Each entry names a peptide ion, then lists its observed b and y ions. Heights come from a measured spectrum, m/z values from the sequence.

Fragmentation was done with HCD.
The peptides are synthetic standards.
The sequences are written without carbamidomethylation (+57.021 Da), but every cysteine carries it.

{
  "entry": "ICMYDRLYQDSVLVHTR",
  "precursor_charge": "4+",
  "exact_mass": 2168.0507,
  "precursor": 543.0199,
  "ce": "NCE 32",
  "peak_list": [[175.119,17,"y1"],[207.116,20,"y3^2"],[242.154,3,"y6^3"],[256.651,13,"y4^2"],[274.122,38,"b2"],[276.167,17,"y2"],[313.193,21,"y5^2"],[352.193,1,"y9^3"],[362.727,7,"y6^2"],[405.162,2,"b3"],[406.243,9,"y7^2"],[413.226,65,"y3"],[420.181,3,"b6^2"],[463.756,5,"y8^2"],[476.723,2,"b7^2"],[496.276,2,"y12^3"],[512.294,82,"y4"],[527.786,4,"y9^2"],[534.618,2,"y13^3"],[558.254,2,"b8^2"],[588.972,11,"y14^3"],[609.317,4,"y10^2"],[622.284,2,"b9^2"],[625.378,100,"y5"],[632.653,20,"y15^3"],[665.859,2,"y11^2"],[679.797,6,"b10^2"],[685.996,16,"y16^3"],[723.313,4,"b11^2"],[724.446,20,"y6"],[743.910,3,"y12^2"],[801.423,13,"y13^2"],[811.478,16,"y7"],[839.354,9,"b6"],[882.955,38,"y14^2"],[926.505,18,"y8"],[948.475,5,"y15^2"],[952.438,3,"b7"],[1054.564,3,"y9"],[1115.501,2,"b8"],[1243.560,1,"b9"],[1544.687,1,"b12"]]
}

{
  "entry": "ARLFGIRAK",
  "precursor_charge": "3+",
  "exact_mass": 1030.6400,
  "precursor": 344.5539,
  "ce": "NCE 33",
  "peak_list": [[147.113,19,"y1"],[218.150,8,"y2"],[228.146,100,"b2"],[341.230,57,"b3"],[374.251,27,"y3"],[407.756,17,"b7^2"],[487.335,22,"y4"],[488.298,8,"b4"],[544.357,82,"y5"],[545.319,42,"b5"],[691.425,14,"y6"]]
}

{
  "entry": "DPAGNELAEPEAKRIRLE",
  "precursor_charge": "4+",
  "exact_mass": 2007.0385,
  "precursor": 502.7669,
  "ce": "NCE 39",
  "peak_list": [[148.060,4,"y1"],[213.087,5,"b2"],[261.145,1,"y2"],[284.124,6,"b3"],[341.146,5,"b4"],[371.224,8,"y9^3"],[443.285,16,"y7^2"],[455.188,10,"b5"],[507.806,10,"y8^2"],[530.330,3,"y4"],[556.333,100,"y9^2"],[584.231,34,"b6"],[620.854,18,"y10^2"],[656.373,61,"y11^2"],[697.315,6,"b7"],[712.915,6,"y12^2"],[768.352,2,"b8"],[777.436,2,"y13^2"]]
}

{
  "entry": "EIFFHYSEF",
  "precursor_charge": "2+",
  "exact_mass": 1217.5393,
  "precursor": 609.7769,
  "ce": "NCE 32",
  "peak_list": [[166.086,100,"y1"],[243.134,17,"b2"],[295.129,2,"y2"],[341.645,2,"y5^2"],[390.202,3,"b3"],[545.224,4,"y4"],[674.330,7,"b5"],[682.283,29,"y5"],[829.352,11,"y6"],[837.393,4,"b6"],[924.425,5,"b7"],[976.420,26,"y7"],[1053.468,4,"b8"],[1089.504,2,"y8"]]
}

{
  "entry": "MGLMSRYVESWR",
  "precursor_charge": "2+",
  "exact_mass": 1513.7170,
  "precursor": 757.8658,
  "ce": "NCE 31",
  "peak_list": [[175.119,100,"y1"],[189.069,32,"b2"],[302.153,54,"b3"],[361.198,10,"y2"],[448.230,89,"y3"],[498.257,4,"y7^2"],[541.773,7,"y8^2"],[577.273,20,"y4"],[607.293,4,"y9^2"],[676.327,32,"b6"],[692.346,12,"y11^2"],[839.390,49,"b7"],[938.459,22,"b8"],[1067.501,95,"b9"],[1154.533,31,"b10"],[1340.613,28,"b11"]]
}

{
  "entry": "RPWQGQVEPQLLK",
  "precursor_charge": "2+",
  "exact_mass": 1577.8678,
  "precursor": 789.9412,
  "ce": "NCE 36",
  "peak_list": [[147.113,27,"y1"],[254.161,3,"b2"],[260.197,24,"y2"],[373.281,10,"y3"],[377.193,3,"b6^2"],[426.727,2,"b7^2"],[440.240,3,"b3"],[491.249,14,"b8^2"],[539.775,2,"b9^2"],[568.299,3,"b4"],[598.392,15,"y5"],[660.346,3,"b11^2"],[753.379,20,"b6"],[852.448,21,"b7"],[981.490,100,"b8"],[1078.543,2,"b9"],[1206.601,32,"b10"],[1319.686,9,"b11"],[1432.770,2,"b12"]]
}

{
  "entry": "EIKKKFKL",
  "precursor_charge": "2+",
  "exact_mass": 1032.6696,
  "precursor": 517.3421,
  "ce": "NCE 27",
  "peak_list": [[132.102,7,"y1"],[243.134,10,"b2"],[260.197,23,"y2"],[396.279,38,"y6^2"],[407.265,8,"y3"],[451.795,100,"b7^2"],[452.821,52,"y7^2"],[499.324,33,"b4"],[535.360,20,"y4"],[627.419,5,"b5"],[663.455,38,"y5"],[774.487,8,"b6"],[791.550,53,"y6"],[902.582,7,"b7"]]
}

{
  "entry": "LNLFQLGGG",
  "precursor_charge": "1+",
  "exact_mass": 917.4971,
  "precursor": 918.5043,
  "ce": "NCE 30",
  "peak_list": [[133.061,4,"y2"],[190.082,11,"y3"],[228.134,100,"b2"],[303.166,13,"y4"],[341.218,87,"b3"],[431.225,16,"y5"],[488.287,20,"b4"],[578.293,5,"y6"],[616.345,30,"b5"],[729.429,14,"b6"],[786.451,2,"b7"]]
}

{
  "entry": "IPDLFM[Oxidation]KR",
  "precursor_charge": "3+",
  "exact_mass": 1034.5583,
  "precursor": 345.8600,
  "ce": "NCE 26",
  "peak_list": [[175.119,5,"y1"],[299.163,1,"y4^2"],[303.214,2,"y2"],[326.171,6,"b3"],[355.705,8,"y5^2"],[413.218,10,"y6^2"],[450.249,3,"y3"],[461.744,100,"y7^2"],[597.318,11,"y4"],[710.402,13,"y5"],[825.429,14,"y6"]]
}

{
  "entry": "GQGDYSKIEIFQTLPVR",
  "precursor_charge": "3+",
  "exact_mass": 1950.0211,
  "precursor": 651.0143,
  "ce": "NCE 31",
  "peak_list": [[175.119,14,"y1"],[186.087,39,"b2"],[186.124,5,"y3^2"],[242.666,1,"y4^2"],[243.109,6,"b3"],[274.187,2,"y2"],[358.136,4,"b4"],[371.240,65,"y3"],[430.753,2,"y7^2"],[484.324,34,"y4"],[489.730,2,"b9^2"],[521.199,4,"b5"],[585.372,100,"y5"],[672.406,8,"y11^2"],[713.430,69,"y6"],[715.922,8,"y12^2"],[736.326,5,"b7"],[797.454,11,"y13^2"],[849.410,10,"b8"],[854.967,7,"y14^2"],[860.499,56,"y7"],[883.478,41,"y15^2"],[973.583,22,"y8"],[978.453,28,"b9"],[1091.537,19,"b10"],[1102.625,33,"y9"],[1215.710,24,"y10"],[1238.605,4,"b11"]]
}

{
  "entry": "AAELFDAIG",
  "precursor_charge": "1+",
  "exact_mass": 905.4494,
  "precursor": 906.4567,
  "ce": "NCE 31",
  "peak_list": [[143.081,35,"b2"],[189.123,3,"y2"],[260.160,2,"y3"],[272.124,100,"b3"],[385.208,49,"b4"],[522.256,1,"y5"],[532.277,13,"b5"],[647.304,26,"b6"],[718.341,31,"b7"],[831.425,3,"b8"]]
}